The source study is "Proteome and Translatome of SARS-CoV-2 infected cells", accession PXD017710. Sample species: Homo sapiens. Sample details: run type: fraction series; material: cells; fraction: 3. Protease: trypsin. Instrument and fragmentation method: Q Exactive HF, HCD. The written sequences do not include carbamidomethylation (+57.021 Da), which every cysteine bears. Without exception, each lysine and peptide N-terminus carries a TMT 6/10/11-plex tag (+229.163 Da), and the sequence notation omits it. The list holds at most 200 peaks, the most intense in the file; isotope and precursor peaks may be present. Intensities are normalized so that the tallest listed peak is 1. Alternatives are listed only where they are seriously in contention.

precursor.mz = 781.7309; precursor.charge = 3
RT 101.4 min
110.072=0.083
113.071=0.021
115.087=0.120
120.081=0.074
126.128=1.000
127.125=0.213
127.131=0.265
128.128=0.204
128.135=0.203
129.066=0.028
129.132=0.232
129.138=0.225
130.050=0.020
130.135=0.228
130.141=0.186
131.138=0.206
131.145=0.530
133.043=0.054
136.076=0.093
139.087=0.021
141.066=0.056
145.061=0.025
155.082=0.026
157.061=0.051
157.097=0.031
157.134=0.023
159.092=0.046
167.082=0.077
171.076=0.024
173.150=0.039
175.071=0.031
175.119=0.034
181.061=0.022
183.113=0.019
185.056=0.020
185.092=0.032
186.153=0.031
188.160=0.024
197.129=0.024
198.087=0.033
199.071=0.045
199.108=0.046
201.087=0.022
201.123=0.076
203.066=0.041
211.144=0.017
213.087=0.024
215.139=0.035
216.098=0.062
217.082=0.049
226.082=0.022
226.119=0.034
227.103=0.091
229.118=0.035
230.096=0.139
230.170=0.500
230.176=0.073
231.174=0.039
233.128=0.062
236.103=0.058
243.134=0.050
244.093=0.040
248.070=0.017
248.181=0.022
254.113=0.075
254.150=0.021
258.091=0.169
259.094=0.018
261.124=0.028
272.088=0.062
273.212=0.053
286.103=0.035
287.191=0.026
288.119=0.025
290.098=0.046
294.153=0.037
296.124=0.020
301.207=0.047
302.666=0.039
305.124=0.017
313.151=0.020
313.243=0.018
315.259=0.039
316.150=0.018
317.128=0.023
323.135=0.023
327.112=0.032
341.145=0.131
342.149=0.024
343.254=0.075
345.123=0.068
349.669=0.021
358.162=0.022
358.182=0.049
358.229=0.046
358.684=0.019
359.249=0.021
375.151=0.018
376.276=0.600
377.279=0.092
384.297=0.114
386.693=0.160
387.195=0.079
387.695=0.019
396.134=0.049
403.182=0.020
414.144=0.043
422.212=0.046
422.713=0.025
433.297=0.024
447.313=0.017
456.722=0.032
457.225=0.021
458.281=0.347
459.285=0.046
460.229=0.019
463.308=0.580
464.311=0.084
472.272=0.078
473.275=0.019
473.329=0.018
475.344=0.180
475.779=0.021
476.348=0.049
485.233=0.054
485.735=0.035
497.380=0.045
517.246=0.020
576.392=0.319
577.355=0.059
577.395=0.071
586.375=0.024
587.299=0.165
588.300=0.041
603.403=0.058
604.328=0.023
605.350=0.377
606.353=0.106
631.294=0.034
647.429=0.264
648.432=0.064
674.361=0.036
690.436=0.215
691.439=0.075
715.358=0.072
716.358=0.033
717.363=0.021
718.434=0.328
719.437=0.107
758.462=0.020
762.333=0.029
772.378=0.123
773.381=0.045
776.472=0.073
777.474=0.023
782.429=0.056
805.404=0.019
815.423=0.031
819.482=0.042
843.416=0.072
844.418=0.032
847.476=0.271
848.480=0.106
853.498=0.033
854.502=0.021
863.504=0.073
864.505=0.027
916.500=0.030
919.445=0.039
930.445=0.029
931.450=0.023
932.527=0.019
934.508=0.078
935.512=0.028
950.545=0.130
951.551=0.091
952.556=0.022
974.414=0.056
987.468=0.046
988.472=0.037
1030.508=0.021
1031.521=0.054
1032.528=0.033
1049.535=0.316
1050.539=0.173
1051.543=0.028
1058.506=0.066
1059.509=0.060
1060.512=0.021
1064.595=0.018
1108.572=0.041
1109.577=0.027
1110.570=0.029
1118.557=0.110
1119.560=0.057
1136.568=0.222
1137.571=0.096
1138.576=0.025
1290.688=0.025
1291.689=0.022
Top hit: LDFIESDSPCSSEALSK 99%
PTMs: only the fixed ones
Elemental formula: C95[13C]8H165N21[15N]2O36S
Calculated mass: 2342.1717 Da
Share of listed intensity explained: 69%
Source protein: Eukaryotic translation initiation factor 4 gamma 3 (EIF4G3, O43432)
Residues: 1402-1418
Measured neutral mass: 2342.171 Da
Fragment assignments: 126.128 [reporter ion] | 376.276 [y1] | 463.308 [y2] | 131.145 [reporter ion] | 230.170 [cleaved tag] | 605.350 [b3] | 458.281 [b2] | 718.434 [b4] | 576.392 [y3] | 1049.535 [b7] | 847.476 [b5] | 127.131 [reporter ion] | 647.429 [y4] | 129.132 [reporter ion] | 130.135 [reporter ion] | 129.138 [reporter ion] | 1136.568 [b8] | 690.436 [a4] | 127.125 [reporter ion] | 131.138 [reporter ion] | 128.128 [reporter ion] | 128.135 [reporter ion] | 130.141 [reporter ion] | 1050.539 [b7 13C] | 258.091 [int. PC] | 230.096 [int. PC-CO] | 1118.557 [b8-H2O] | 719.437 [b4 13C] | 848.480 [b5 13C] | 606.353 [b3 13C] | 1137.571 [b8 13C] | 377.279 [y1 13C] | 464.311 [y2 13C] | 934.508 [b6] | 167.082 [int. SP-H2O] | 201.123 [int. LS] | 343.254 [b1] | 691.439 [a4 13C] | 120.081 [Imm-F] | 776.472 [y5] | 863.504 [y6] | 577.395 [y3 13C] | 345.123 [int. SPC] | 648.432 [y4 13C] | 272.088 [int. SDS-H2O] | 577.355 [a3] | 1119.560 [b8-H2O 13C] | 133.043 [Imm-C(cam)] | 1031.521 [b7-H2O] | 157.061 [int. SS-H2O] | 243.134 [int. IE] | 217.082 [int. ES] | 290.098 [int. SDS] | 459.285 [b2 13C] | 199.071 [int. ES-H2O] | 819.482 [a5] | 203.066 [int. SD] | 1108.572 [a8] | 315.259 [a1] | 231.174 [cleaved tag 13C] | 215.139 [int. IE-CO] | 1032.528 [b7-H2O 13C] | 327.112 [int. SPC-H2O] | 185.092 [int. SP] | 175.071 [int. SS] | 157.097 [int. SP-CO] | 916.500 [b6-H2O] | 1110.570 [y8] | 935.512 [b6 13C] | 1051.543 [b7 13C2] | 864.505 [y6 13C] | 1109.577 [a8 13C] | 1138.576 [b8 13C2] | 288.119 [int. SEA] | 777.474 [y5 13C] | 201.087 [int. EA] | 359.249 [y1-NH3] | 185.056 [int. SD-H2O] | 758.462 [y5-H2O] | 183.113 [int. LS-H2O] | 932.527 [y7-H2O] | 375.151 [int. SSEA] | 259.094 [int. PC 13C] | 248.070 [int. CS]